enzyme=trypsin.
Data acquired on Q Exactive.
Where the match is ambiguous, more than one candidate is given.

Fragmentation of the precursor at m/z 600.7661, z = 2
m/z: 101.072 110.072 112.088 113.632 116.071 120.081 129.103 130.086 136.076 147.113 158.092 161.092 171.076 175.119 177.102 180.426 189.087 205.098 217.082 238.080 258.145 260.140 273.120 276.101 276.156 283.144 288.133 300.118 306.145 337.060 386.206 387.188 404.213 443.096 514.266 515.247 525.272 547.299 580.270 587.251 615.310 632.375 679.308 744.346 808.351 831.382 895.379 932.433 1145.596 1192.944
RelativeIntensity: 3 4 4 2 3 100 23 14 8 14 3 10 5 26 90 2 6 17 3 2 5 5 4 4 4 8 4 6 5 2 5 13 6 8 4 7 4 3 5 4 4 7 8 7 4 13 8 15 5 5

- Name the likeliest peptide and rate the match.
  GFTSEM[Oxidation]QQEK (almost certain)

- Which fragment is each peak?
  y1 +K = 147.113; y2 +E = 276.156; y3 +Q = 404.213; y5 +M[Oxidation]Q = 679.308; y6 +E = 808.351; y7 +S = 895.379; b2 +GF = 205.098; b3 +T = 306.145; y1-H2O = 129.103; y1-NH3 = 130.086; y2-H2O = 258.145; y3-H2O = 386.206; y3-NH3 = 387.188; y4-H2O = 514.266; y4-NH3 = 515.247; y5-CH4SO = 615.310; y7-CH4SO = 831.382; y8-CH4SO = 932.433; b3-H2O = 288.133; a2 = 177.102; internal-TS-CO = 161.092; internal-TS-H2O = 171.076; internal-TS = 189.087; internal-SE = 217.082; internal-M[Oxidation]Q = 276.101; Imm-Q = 101.072; Imm-F = 120.081